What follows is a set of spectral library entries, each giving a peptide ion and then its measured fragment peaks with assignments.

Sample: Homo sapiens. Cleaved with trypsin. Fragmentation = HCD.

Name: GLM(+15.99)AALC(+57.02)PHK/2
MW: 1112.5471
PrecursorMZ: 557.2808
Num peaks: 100
110.071 19 H immonium
120.048 5
120.081 5
127.087 7
129.102 28 y1-H2O
130.087 8 y1-NH3
133.043 8 C(cam) immonium
136.076 11
143.118 94 a2
147.113 17 y1
148.042 3
155.081 5
156.077 4
157.097 2
157.133 3
159.091 3
166.061 7
171.113 45 b2
171.130 4
172.114 2 b2 iso1
175.119 3
180.102 10
191.084 24 int M(+15.99)A-CO
197.129 6
207.124 14 int PH-CO
219.080 26 int M(+15.99)A
226.119 4
226.155 3
235.119 39 int PH
236.105 2
240.136 2
244.166 15
253.130 7
254.151 8 b3-CH4SO
256.167 2 int AAL
261.126 4 int LM(+15.99)
262.122 2
266.161 15 y2-H2O
272.172 7
274.122 3 int LC(+57.02)
284.172 41 y2
289.121 3
290.115 10 int M(+15.99)AA
294.154 3
300.138 3 b3-H2O
318.148 35 b3
319.147 4
325.186 3 b4-CH4SO
344.165 7
358.176 2
361.190 5 a4
363.214 18 y3-H2O
368.230 4
381.224 100 y3
389.186 10 b4
395.150 5 int C(+57.02)PH
396.227 7 b5-CH4SO
398.708 3 y7++
403.703 4
415.198 3
424.706 3
431.216 3
431.716 4
432.224 5 a5
438.230 3
440.231 21 y8-CH4SO++
460.224 7 b5
472.229 10 y8++
506.220 3
507.767 3
508.240 2
509.314 3
516.275 2
523.245 7 y4-H2O
524.233 3 y4-NH3
525.282 13 parent-CH4SO++
528.286 2
541.253 23 y4
563.231 3
579.273 4
597.286 3
622.597 3
636.324 4
650.304 7
651.321 3
654.338 39 y5
668.321 4
669.337 4 b7-CH4SO
707.363 5
721.306 5
722.298 2
725.376 60 y6
751.362 3
778.407 6
788.395 3
796.413 74 y7
806.387 11
852.426 2
879.453 23 y8-CH4SO
943.452 14 y8
Confidence: 0.99